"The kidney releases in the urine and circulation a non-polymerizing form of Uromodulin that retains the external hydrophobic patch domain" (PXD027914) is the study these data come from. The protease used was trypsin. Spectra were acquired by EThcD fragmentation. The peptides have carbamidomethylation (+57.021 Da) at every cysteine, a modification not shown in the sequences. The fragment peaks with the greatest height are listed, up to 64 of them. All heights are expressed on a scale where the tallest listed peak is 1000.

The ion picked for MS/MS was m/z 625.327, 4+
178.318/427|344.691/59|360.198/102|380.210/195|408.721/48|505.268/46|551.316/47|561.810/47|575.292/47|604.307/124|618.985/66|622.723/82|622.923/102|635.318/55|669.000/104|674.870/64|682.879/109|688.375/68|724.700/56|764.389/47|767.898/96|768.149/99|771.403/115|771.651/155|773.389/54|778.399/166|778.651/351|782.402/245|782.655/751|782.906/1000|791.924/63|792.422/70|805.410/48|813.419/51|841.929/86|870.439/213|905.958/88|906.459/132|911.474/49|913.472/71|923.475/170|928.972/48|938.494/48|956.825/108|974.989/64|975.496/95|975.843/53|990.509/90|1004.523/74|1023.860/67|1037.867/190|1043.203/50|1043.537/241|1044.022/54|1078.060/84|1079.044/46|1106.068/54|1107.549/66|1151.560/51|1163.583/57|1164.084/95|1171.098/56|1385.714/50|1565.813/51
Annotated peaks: b6++ 344.69, b7++ 380.21, b8++ 408.72, z5 551.32, b5 575.29, y18+++ 604.31, z12++ 674.87, y12++ 682.88, b6 688.38, z15++ 805.41, y15++ 813.42, y16++ 841.93, y17++ 870.44, y18++ 905.96, y18++ isotope 906.46, c19++ 974.99, c19++ isotope 975.50, c11 1004.52, c21++ 1079.04, z22++ 1106.07, c12 1151.56, z23++ 1163.58, z23++ isotope 1164.08, c23++ 1171.10
ID: RDGFVIAGGGGM(ox)VVVEELEHALAR - 0.99
Mods: oxidation on M12 | Bond coverage: 12 of 23 | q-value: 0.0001 | Neutral mass: 2497.279 Da